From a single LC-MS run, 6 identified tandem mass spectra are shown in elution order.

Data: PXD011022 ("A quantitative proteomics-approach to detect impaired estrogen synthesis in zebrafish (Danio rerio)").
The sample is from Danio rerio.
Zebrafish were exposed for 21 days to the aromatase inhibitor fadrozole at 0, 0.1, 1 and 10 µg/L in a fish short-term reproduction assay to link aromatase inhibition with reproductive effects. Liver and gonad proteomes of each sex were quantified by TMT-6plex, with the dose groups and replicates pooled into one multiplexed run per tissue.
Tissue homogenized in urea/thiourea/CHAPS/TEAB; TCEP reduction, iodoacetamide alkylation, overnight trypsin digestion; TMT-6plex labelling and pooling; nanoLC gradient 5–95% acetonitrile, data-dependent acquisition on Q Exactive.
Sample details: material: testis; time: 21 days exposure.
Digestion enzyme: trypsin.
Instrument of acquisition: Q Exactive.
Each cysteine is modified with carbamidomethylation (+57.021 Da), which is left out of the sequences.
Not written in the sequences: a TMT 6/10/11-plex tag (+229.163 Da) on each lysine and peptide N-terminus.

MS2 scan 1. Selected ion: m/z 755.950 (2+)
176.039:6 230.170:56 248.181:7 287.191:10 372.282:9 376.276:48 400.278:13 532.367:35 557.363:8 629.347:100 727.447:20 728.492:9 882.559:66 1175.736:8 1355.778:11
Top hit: GLGGDPGPVGVK 99%
Modified residues: only the fixed ones
Calculated mass: 1509.8921 Da
Explained intensity: 85%
From protein: Collagen alpha-2(I) chain isoform X1 (col1a2, Q6IQX2)
Species: Danio rerio
What each peak is: 376.276 y1 | 532.367 y3 | 728.492 y5 | 882.559 y7 | 287.191 b1 | 400.278 b2 | 629.347 b5 | 372.282 a2 | 230.170 cleaved tag

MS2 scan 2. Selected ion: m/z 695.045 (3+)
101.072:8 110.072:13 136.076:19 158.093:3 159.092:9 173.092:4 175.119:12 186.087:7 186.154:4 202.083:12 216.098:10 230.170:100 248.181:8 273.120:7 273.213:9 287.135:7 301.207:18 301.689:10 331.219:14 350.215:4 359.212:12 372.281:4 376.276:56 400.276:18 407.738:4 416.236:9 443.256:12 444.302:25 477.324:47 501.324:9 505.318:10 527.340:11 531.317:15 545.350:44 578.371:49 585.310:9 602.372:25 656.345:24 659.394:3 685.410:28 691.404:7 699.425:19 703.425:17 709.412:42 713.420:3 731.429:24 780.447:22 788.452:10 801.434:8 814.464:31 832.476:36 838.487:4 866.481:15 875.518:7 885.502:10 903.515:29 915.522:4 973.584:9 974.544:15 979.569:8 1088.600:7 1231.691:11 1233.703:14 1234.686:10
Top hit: TLTWTAANSQAMTTK 99%
Modified residues: only the fixed ones
Calculated mass: 2082.1185 Da
Explained intensity: 61%
From protein: Major histocompatibility complex class I UBA precursor (mhc1uba, Q31365)
Species: Danio rerio
What each peak is: 376.276 y1 | 477.324 y2 | 578.371 y3 | 709.412 y4 | 780.447 y5 | 331.219 b1 | 444.302 b2 | 545.350 b3 | 731.429 b4 | 832.476 b5 | 903.515 b6 | 974.544 b7 | 1088.600 b8 | 691.404 y4-H2O | 527.340 b3-H2O | 713.420 b4-H2O | 814.464 b5-H2O | 885.502 b6-H2O | 875.518 a6 | 158.093 int(AN-CO) | 173.092 int(TA) | 186.087 int(AN) | 202.083 int(NS) | 216.098 int(SQ) | 273.120 int(ANS) | 287.135 int(SQA) | 101.072 Q immonium | 159.092 W immonium | 230.170 cleaved tag

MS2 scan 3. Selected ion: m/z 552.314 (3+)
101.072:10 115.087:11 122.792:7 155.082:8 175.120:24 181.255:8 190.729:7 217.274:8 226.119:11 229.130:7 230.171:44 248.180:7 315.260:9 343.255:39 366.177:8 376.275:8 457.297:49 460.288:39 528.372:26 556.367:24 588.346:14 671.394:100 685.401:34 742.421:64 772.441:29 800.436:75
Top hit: INVDEIGPQTLAR 99%
Modified residues: only the fixed ones
Calculated mass: 1653.9253 Da
Explained intensity: 90%
From protein: Hemoglobin, beta adult 2 (hbba2, Q6ZM12)
Species: Danio rerio
What each peak is: 175.120 y1 | 460.288 y4 | 588.346 y5 | 685.401 y6 | 742.421 y7 | 343.255 b1 | 457.297 b2 | 556.367 b3 | 671.394 b4 | 800.436 b5 | 229.130 y2-NH3 | 315.260 a1 | 528.372 a3 | 772.441 a5 | 155.082 int(GP) | 226.119 int(PQ) | 101.072 Q immonium | 230.171 cleaved tag

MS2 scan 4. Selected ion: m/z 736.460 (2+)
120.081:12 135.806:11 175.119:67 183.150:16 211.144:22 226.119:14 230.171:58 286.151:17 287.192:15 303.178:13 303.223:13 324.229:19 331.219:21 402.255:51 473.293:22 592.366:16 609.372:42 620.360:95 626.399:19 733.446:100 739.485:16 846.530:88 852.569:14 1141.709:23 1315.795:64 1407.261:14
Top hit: TAAFLLPILQR 99%
Modified residues: only the fixed ones
Calculated mass: 1470.9125 Da
Explained intensity: 86%
From protein: Probable ATP-dependent RNA helicase DDX4 isoform X1 (ddx4, A0AC58GIH0)
Species: Danio rerio
What each peak is: 175.119 y1 | 303.178 y2 | 626.399 y5 | 739.485 y6 | 852.569 y7 | 1141.709 y10 | 331.219 b1 | 402.255 b2 | 473.293 b3 | 620.360 b4 | 733.446 b5 | 846.530 b6 | 286.151 y2-NH3 | 609.372 y5-NH3 | 303.223 a1 | 592.366 a4 | 183.150 int(LP-CO) | 211.144 int(LP) | 324.229 int(LLP) | 120.081 F immonium | 230.171 cleaved tag

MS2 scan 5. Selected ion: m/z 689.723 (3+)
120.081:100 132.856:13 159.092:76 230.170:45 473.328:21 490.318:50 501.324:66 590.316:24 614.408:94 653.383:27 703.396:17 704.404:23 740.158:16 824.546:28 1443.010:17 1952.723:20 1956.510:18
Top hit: GTLLPLWEFQYNK 90%
Modified residues: only the fixed ones
Calculated mass: 2066.1606 Da
Explained intensity: 77%
From protein: Dynein axonemal intermediate chain 1 isoform X1 (dnai1.1, A0AC58IAM6)
Species: Danio rerio
What each peak is: 490.318 y2 | 653.383 y3 | 501.324 b3 | 614.408 b4 | 824.546 b6 | 473.328 a3 | 120.081 F immonium | 159.092 W immonium | 230.170 cleaved tag

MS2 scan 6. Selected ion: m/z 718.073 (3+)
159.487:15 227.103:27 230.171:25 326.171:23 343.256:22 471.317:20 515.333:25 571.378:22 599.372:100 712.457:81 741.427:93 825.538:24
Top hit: IQQLLQDLTEPEVLAGR 90%
Modified residues: only the fixed ones
Calculated mass: 2151.2102 Da
Explained intensity: 97%
From protein: RAB7A-interacting MON1-CCZ1 complex subunit 1 (rimoc1, A8Y5U1)
Species: Danio rerio
What each peak is: 515.333 y5 | 741.427 y7 | 343.256 b1 | 471.317 b2 | 599.372 b3 | 712.457 b4 | 825.538 b5 | 571.378 a3 | 227.103 int(EP) | 326.171 int(PEV) | 230.171 cleaved tag